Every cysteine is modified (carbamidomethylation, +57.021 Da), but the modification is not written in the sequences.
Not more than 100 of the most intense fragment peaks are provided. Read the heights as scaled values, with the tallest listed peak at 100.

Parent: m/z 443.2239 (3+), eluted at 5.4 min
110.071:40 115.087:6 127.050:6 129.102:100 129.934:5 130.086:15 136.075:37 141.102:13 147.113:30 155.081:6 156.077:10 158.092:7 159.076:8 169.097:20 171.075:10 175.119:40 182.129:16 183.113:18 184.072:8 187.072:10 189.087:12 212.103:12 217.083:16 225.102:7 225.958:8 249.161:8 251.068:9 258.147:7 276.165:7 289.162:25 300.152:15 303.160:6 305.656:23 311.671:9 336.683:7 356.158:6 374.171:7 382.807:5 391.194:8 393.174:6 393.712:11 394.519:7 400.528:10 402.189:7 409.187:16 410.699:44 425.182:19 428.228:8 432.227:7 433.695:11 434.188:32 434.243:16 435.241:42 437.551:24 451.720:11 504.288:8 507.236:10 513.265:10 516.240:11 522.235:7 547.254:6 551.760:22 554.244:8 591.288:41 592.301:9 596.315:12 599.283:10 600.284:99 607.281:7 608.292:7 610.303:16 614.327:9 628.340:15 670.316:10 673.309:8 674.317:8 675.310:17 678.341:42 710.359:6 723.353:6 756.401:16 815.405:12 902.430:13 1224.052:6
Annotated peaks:
- 175.119: y1 +R
- 391.194: y3 +SE
- 678.341: y6 +SSL
- 815.405: y7 +H
- 902.430: y8 +S
- 451.720: y8(2+)
- 516.240: y9(2+) +E
- 551.760: y10(2+) +A
- 600.284: y11(2+) +P
- 400.528: y11(3+)
- 513.265: b5
- 158.092: y1-NH3
- 374.171: y3-NH3
- 507.236: y9-H2O(2+)
- 591.288: y11-H2O(2+)
- 437.551: p-NH3(3+)
- 110.071: H immonium
Top candidate: KPAESHSSLSER, 99%
Elemental formula: C54H90N18O21; Calculated monoisotopic mass: 1326.6528 Da; Mass error: -2.2 ppm; Intensity explained: 31%; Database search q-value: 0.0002

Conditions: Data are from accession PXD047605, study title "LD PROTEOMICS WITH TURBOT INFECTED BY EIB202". Sample source (organism): Scophthalmus maximus. Sample conditions: material: liver lipid droplets; time: 48 hours post-injection; treatment: PBS injection (control). Digestion was done with trypsin. Mass spectrometer Q Exactive HF, fragmentation HCD.